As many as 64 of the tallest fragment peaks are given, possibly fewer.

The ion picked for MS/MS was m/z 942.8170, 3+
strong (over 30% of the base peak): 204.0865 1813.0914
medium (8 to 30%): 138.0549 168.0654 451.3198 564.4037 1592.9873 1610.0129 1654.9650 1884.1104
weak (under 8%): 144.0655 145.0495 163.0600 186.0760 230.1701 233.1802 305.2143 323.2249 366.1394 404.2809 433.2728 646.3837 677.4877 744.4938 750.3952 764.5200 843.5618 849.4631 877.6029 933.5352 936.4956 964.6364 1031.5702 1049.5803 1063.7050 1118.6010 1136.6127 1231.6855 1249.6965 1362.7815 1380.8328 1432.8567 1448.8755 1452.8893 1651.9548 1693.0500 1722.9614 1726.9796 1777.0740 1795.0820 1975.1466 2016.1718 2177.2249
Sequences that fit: {"[TMTpro]-QN[Glycan:HexNAc2Hex5]VSLSILK[TMTpro]": "probable"}
Modifications: a TMTpro tag on the N-terminus, an N-glycan of composition HexNAc2Hex5 on N2 and a TMTpro tag on K9
Elemental formula: C106[13C]14H206N16[15N]4O55
Share of listed intensity explained: 70%
Bond coverage: 8 of 8
Precursor neutral mass: 2825.429 Da
Order taken from the database: none
Matched peaks: 138.0549: oxonium HexNAc fragment | 144.0655: oxonium HexNAc fragment | 168.0654: oxonium HexNAc-2H2O | 186.0760: oxonium HexNAc-H2O | 204.0865: oxonium HexNAc | 305.2143: cleaved tag | 366.1394: oxonium HexHexNAc | 433.2728: b1 | 451.3198: y1 | 564.4037: y2 | 646.3837: b3 | 677.4877: y3 | 764.5200: y4 | 877.6029: y5 | 933.5352: b6 | 964.6364: y6 | 1063.7050: y7 | 1610.0129: Y0 | 1813.0914: Y1 | 2016.1718: Y2

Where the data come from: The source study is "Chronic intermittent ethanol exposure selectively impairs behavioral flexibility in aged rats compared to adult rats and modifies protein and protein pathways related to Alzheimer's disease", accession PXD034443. The sample is from Rattus norvegicus. The sample: material: hippocampus; time: aged (70 weeks old at start); tmt mix: ethanol gavage and water gavage rats; fraction: 11. Peptides were generated by digestion with trypsin. Instrument of acquisition: Q Exactive HF.